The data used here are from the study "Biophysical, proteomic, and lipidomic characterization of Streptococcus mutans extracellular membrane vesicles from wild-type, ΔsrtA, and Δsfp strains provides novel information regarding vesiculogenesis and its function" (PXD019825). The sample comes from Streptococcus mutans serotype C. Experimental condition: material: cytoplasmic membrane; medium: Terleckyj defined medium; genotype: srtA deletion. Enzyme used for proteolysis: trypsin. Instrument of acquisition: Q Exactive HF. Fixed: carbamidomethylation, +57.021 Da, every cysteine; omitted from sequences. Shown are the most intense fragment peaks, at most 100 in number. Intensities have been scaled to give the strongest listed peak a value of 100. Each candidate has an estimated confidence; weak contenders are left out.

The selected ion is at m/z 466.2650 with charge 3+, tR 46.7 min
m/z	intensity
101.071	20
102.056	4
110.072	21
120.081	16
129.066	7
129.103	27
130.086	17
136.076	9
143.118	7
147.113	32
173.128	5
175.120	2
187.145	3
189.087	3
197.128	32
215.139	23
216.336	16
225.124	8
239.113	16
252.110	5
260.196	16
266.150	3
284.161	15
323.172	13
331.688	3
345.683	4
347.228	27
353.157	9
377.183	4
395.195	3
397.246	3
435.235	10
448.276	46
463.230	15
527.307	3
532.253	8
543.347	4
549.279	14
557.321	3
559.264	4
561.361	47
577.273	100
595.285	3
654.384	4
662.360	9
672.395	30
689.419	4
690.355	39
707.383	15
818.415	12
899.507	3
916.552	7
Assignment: ELTHNLQLTSLK
Match confidence: 0.99
Elemental formula: C61H105N17O20; Theoretical neutral mass: 1395.7722 Da; Error: +0.7 ppm; Intensity explained: 72%; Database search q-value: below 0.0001
Matched peaks:
Q immonium 101.071
a(1) 102.056
H immonium 110.072
y(1)-H2O 129.103
y(1)-NH3 130.086
y(1) 147.113
internal TS 189.087
a(2) 215.139
b(2)-H2O 225.124
internal TH 239.113
internal HN 252.110
y(2) 260.196
b(6)-H2O(2+) 345.683
y(3) 347.228
internal THN 353.157
y(4) 448.276
b(4)-H2O 463.230
y(9)(2+) 527.307
y(5)-H2O 543.347
y(5) 561.361
b(5)-H2O 577.273
b(5) 595.285
y(6)-NH3 672.395
y(6) 689.419
b(6)-H2O 690.355
b(7)-H2O 818.415
y(8) 916.552